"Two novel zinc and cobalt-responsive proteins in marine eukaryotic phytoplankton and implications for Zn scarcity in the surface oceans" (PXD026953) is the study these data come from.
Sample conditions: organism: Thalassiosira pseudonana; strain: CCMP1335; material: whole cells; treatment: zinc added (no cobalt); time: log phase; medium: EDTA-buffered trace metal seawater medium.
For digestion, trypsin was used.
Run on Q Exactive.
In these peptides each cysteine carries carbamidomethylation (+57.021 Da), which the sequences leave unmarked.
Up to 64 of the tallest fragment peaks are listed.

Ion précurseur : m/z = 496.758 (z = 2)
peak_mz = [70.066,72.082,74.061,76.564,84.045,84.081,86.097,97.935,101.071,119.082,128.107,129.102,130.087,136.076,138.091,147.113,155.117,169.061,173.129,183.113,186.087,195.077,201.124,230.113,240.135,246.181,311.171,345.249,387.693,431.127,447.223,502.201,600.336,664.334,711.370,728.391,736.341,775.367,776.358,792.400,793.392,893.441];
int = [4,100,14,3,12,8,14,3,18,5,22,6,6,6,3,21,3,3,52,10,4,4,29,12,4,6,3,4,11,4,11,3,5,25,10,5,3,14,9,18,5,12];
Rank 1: VTQGM(ox)DVVK (prob. 0.99)
Mods: oxidation on M5
Formula: C41H73N11O15S
Theoretical neutral mass: 991.5008 Da
Order not shown by the fragments: G4-D6
Peak identities: 72.082 imm(V) | 74.061 imm(T) | 84.045 imm(Q-NH3) | 84.081 imm(K-NH3) | 101.071 imm(Q) | 129.102 y1-H2O | 130.087 y1-NH3 | 147.113 y1 | 173.129 a2 | 183.113 b2-H2O | 186.087 internal QG | 201.124 b2 | 230.113 internal TQ | 246.181 y2 | 311.171 b3-H2O | 345.249 y3 | 387.693 y7-H2O^2+ | 447.223 y8^2+ | 600.336 y6-CH4SO | 664.334 y6 | 728.391 y7-CH4SO | 775.367 y7-NH3 | 792.400 y7 | 893.441 y8